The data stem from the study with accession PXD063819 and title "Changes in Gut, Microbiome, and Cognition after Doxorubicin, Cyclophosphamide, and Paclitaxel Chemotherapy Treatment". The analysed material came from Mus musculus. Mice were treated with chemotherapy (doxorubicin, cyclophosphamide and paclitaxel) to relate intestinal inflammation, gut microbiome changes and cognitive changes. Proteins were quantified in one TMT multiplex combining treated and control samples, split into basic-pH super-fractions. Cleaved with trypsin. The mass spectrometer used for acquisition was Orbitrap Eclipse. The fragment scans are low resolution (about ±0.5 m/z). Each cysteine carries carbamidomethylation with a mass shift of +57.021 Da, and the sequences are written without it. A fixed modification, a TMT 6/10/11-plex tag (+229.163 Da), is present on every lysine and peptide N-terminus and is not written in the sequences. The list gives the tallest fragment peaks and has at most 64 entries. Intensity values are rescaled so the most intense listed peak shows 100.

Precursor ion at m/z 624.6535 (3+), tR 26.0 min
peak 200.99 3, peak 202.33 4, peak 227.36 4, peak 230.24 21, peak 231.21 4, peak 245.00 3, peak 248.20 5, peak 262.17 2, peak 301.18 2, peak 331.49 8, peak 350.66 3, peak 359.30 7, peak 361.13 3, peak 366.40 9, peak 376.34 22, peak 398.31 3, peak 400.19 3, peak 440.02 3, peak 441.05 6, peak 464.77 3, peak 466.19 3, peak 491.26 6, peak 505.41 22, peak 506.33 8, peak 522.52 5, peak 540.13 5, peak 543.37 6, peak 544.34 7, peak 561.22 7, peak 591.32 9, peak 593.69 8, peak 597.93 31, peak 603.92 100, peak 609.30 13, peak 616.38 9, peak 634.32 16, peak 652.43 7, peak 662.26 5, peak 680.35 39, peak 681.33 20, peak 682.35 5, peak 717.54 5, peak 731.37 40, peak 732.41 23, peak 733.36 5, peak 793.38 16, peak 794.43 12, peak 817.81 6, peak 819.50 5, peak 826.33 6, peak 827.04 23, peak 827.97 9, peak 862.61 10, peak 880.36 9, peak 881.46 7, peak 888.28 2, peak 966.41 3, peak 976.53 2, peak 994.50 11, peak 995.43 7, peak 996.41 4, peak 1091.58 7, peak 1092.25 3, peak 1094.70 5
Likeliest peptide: EYSALSNM[+15.9949]PEEK
Est. probability: 99%
Formula: C75[13C]8H132N16[15N]2O28S | Theoretical neutral mass: 1870.9388 Da | Mass error: -0.1 ppm | Intensity explained: 41% | Backbone bonds with an ion: 9 of 11 | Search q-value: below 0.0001 | Protein: Glutamyl aminopeptidase (Enpep, P16406) | Location: 244-255 | Taxon: Mus musculus | Neutral mass: 1870.939 Da
Annotated peaks: 376.34 -> y1, 505.41 -> y2, 634.32 -> y3, 731.37 -> y4, 366.40 -> y4++, 609.30 -> b3, 680.35 -> b4, 793.38 -> b5, 880.36 -> b6, 994.50 -> b7, 616.38 -> y3-H2O, 591.32 -> b3-H2O, 976.53 -> b7-H2O, 506.33 -> y2 iso1, 681.33 -> b4 iso1, 732.41 -> y4 iso1, 995.43 -> b7 iso1